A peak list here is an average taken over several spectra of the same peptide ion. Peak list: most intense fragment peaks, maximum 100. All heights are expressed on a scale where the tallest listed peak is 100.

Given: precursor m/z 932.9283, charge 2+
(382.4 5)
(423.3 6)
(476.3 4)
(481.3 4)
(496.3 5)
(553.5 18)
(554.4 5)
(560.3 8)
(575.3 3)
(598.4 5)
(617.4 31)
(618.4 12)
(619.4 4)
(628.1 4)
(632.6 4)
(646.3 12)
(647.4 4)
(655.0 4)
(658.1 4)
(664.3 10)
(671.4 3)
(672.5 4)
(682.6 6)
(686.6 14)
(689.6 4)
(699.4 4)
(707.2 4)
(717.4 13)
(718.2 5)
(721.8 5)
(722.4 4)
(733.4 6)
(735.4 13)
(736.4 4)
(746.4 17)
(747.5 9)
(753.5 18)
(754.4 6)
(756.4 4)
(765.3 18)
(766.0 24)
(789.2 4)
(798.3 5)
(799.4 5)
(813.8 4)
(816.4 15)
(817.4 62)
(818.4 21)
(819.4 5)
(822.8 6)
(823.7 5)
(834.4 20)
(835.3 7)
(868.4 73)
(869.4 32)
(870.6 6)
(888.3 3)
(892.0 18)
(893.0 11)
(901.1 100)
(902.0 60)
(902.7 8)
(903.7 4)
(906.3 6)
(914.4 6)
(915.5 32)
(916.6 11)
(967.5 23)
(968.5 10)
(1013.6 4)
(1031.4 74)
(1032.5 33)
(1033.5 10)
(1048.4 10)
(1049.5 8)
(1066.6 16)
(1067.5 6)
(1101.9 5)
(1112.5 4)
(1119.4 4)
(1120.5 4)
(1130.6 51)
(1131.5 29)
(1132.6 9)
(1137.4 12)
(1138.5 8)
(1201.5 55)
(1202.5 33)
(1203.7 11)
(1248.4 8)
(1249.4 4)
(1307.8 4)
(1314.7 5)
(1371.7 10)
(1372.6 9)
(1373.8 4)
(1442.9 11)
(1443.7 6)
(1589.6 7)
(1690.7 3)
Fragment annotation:
560.3: y4
617.4: y5
746.4: y6
817.4: y7
1031.4: y9
1130.6: y10
1201.5: y11
1314.7: y12
1371.7: y13
686.6: y13^2
765.3: y15^2
664.3: b7
735.4: b8
834.4: b9
1048.4: b11
1589.6: b16
1690.7: b17
914.4: y8-H2O
1112.5: y10-H2O
476.3: b5-H2O
646.3: b7-H2O
717.4: b8-H2O
816.4: b9-H2O
915.5: b10-H2O
618.4: y5 M+1
647.4: b7-H2O M+1
736.4: b8 M+1
747.5: y6 M+1
818.4: y7 M+1
835.3: b9 M+1
916.6: b10-H2O M+1
1032.5: y9 M+1
1049.5: b11 M+1
1131.5: y10 M+1
1202.5: y11 M+1
1372.6: y13 M+1
ID: GYDSAGLAVVDAEGHM(ox)TR (almost certain, 99%)
Modifications: oxidation on M16
Explained intensity: 50%
Organism: Escherichia coli
Order not fixed by the main ion series: G1-D3, S4-A5, V10-D11, H15-M16

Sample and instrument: Taxon: Escherichia coli. Peptides were fragmented with CID. Fragment masses are of low resolution, good to about 0.5 m/z.